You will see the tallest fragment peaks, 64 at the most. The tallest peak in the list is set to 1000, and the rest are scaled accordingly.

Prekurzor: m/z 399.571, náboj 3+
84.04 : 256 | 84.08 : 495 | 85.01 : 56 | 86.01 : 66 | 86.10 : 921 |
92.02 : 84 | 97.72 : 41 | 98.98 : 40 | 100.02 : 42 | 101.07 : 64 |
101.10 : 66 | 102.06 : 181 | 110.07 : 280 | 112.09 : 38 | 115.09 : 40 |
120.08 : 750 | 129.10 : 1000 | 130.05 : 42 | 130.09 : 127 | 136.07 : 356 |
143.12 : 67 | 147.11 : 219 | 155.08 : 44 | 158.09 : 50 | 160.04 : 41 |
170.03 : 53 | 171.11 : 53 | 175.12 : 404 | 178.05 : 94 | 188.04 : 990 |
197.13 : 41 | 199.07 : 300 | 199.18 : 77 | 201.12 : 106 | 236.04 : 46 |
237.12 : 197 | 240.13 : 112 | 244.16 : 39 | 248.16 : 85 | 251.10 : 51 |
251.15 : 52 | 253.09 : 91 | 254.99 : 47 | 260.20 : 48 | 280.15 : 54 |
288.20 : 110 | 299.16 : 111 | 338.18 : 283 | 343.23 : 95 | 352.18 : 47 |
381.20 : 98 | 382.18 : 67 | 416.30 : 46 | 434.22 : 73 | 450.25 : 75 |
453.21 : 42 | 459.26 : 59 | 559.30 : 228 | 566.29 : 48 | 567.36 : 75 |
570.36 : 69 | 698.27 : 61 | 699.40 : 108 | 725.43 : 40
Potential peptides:
1) LKETGTGLHLK | 80%
2) none of these | 20%
Assignments:
84.04 : 256 imm E-H2O | 84.08 : 495 imm K-NH3 | 85.01 : 56 ? | 86.01 : 66 ? | 86.10 : 921 imm L/I |
92.02 : 84 ? | 97.72 : 41 ? | 98.98 : 40 ? | 100.02 : 42 ? | 101.07 : 64 ? |
101.10 : 66 ? | 102.06 : 181 imm E | 110.07 : 280 imm H | 112.09 : 38 ? | 115.09 : 40 ? |
120.08 : 750 ? | 129.10 : 1000 y1-H2O | 130.05 : 42 ? | 130.09 : 127 y1-NH3 | 136.07 : 356 ? |
143.12 : 67 ? | 147.11 : 219 y1 | 155.08 : 44 ? | 158.09 : 50 ? | 160.04 : 41 ? |
170.03 : 53 ? | 171.11 : 53 ? | 175.12 : 404 ? | 178.05 : 94 ? | 188.04 : 990 ? |
197.13 : 41 ? | 199.07 : 300 ? | 199.18 : 77 ? | 201.12 : 106 ? | 236.04 : 46 ? |
237.12 : 197 ? | 240.13 : 112 ? | 244.16 : 39 ? | 248.16 : 85 ? | 251.10 : 51 ? |
251.15 : 52 ? | 253.09 : 91 ? | 254.99 : 47 ? | 260.20 : 48 y2 | 280.15 : 54 ? |
288.20 : 110 ? | 299.16 : 111 ? | 338.18 : 283 ? | 343.23 : 95 a3 | 352.18 : 47 ? |
381.20 : 98 ? | 382.18 : 67 ? | 416.30 : 46 ? | 434.22 : 73 ? | 450.25 : 75 ? |
453.21 : 42 ? | 459.26 : 59 ? | 559.30 : 228 ? | 566.29 : 48 ? | 567.36 : 75 y5 |
570.36 : 69 ? | 698.27 : 61 ? | 699.40 : 108 ? | 725.43 : 40 y7

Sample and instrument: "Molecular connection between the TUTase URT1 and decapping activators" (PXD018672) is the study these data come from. The specimen is from Arabidopsis thaliana. Proteolytic enzyme: trypsin.